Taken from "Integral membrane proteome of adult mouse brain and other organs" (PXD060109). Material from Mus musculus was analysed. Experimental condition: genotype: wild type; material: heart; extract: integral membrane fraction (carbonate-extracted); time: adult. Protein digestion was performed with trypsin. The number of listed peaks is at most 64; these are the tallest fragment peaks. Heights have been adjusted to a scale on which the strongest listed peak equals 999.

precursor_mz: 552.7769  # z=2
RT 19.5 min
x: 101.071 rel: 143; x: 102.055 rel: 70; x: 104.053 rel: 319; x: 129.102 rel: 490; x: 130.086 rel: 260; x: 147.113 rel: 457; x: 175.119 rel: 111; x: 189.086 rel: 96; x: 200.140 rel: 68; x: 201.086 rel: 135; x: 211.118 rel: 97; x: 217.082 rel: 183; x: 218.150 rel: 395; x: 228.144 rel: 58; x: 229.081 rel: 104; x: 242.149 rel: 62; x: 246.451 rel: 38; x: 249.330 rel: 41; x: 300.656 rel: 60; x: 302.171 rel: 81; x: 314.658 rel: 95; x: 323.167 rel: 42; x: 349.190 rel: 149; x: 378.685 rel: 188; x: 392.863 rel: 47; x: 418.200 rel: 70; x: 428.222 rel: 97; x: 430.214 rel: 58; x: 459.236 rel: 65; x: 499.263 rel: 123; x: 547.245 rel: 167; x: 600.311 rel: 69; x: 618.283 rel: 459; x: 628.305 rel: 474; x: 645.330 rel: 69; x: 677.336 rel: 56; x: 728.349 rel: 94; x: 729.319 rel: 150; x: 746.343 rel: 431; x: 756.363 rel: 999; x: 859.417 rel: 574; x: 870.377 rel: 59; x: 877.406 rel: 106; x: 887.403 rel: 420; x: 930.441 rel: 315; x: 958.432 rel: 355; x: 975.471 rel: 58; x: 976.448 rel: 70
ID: ARAEAEQMAK - firm
Chemical formula: C44H77N15O16S | Precursor mass error: -0.1 ppm | Cleavages seen: 7 of 9 | Protein: Flotillin-1 (Flot1, O08917) | Species: Mus musculus | Precursor neutral mass: 1103.539 Da | Order taken from the database: A1-R2, A3-E4
Peak identities:
x: 101.071 rel: 143 assignment: imm(Q); x: 102.055 rel: 70 assignment: imm(E); x: 104.053 rel: 319 assignment: imm(M); x: 129.102 rel: 490 assignment: y1-18; x: 130.086 rel: 260 assignment: y1-17; x: 147.113 rel: 457 assignment: y1; x: 175.119 rel: 111 assignment: ?; x: 189.086 rel: 96 assignment: ?; x: 200.140 rel: 68 assignment: y2-18; x: 201.086 rel: 135 assignment: int AE; x: 211.118 rel: 97 assignment: b2-17; x: 217.082 rel: 183 assignment: ?; x: 218.150 rel: 395 assignment: y2; x: 228.144 rel: 58 assignment: b2; x: 229.081 rel: 104 assignment: ?; x: 242.149 rel: 62 assignment: ?; x: 246.451 rel: 38 assignment: ?; x: 249.330 rel: 41 assignment: ?; x: 300.656 rel: 60 assignment: ?; x: 302.171 rel: 81 assignment: ?; x: 314.658 rel: 95 assignment: b6^2; x: 323.167 rel: 42 assignment: ?; x: 349.190 rel: 149 assignment: y3; x: 378.685 rel: 188 assignment: b7^2; x: 392.863 rel: 47 assignment: ?; x: 418.200 rel: 70 assignment: ?; x: 428.222 rel: 97 assignment: b4; x: 430.214 rel: 58 assignment: ?; x: 459.236 rel: 65 assignment: y4-18; x: 499.263 rel: 123 assignment: b5; x: 547.245 rel: 167 assignment: ?; x: 600.311 rel: 69 assignment: a6; x: 618.283 rel: 459 assignment: ?; x: 628.305 rel: 474 assignment: b6; x: 645.330 rel: 69 assignment: ?; x: 677.336 rel: 56 assignment: y6; x: 728.349 rel: 94 assignment: ?; x: 729.319 rel: 150 assignment: ?; x: 746.343 rel: 431 assignment: ?; x: 756.363 rel: 999 assignment: b7; x: 859.417 rel: 574 assignment: ?; x: 870.377 rel: 59 assignment: b8-17; x: 877.406 rel: 106 assignment: y8; x: 887.403 rel: 420 assignment: b8; x: 930.441 rel: 315 assignment: a9; x: 958.432 rel: 355 assignment: b9; x: 975.471 rel: 58 assignment: ?; x: 976.448 rel: 70 assignment: ?